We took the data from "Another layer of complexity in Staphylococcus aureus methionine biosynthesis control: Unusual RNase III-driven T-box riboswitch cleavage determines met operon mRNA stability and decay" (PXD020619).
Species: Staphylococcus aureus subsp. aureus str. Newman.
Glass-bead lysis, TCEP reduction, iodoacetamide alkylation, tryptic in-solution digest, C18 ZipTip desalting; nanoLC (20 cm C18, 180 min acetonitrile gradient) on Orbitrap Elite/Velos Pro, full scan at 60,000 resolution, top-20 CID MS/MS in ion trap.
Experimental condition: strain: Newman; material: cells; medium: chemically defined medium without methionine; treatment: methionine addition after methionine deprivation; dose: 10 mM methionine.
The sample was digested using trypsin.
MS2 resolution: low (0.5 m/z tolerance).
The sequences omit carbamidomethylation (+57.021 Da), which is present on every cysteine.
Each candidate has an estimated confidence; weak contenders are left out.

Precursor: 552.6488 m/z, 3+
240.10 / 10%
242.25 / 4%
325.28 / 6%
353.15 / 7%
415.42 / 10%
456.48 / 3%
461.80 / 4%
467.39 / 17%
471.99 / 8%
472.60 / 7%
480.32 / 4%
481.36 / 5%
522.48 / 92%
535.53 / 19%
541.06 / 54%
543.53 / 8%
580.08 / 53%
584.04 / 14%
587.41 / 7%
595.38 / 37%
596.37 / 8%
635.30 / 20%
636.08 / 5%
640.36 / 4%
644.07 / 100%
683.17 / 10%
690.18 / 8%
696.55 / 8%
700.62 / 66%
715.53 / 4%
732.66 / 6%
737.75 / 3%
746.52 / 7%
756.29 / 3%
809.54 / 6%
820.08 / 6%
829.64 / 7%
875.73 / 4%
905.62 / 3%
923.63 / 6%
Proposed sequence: QQIQDTLNKDIVIK
Certainty: 0.99
Mods: none
Chemical formula: C72H126N20O24
Precursor mass error: -0.5 ppm
Matched intensity: 77%
Bond coverage: 8 of 13
Species: Staphylococcus aureus
Order not fixed by the main ion series: D10-K14
Labelled peaks: 240.10 b2-NH3, 242.25 y2-H2O, 353.15 b3-NH3, 415.42 y7++, 467.39 y12+++, 471.99 y8++, 480.32 b4-H2O, 481.36 b4-NH3, 522.48 y9++, 535.53 b9++, 580.08 y10++, 584.04 b10-H2O++, 587.41 y5, 595.38 b5-H2O, 635.30 y11-H2O++ or y11-NH3++, 644.07 y11++, 690.18 b12-H2O++, 700.62 y12++, 715.53 y6, 746.52 b13-H2O++, 809.54 b7-H2O, 829.64 y7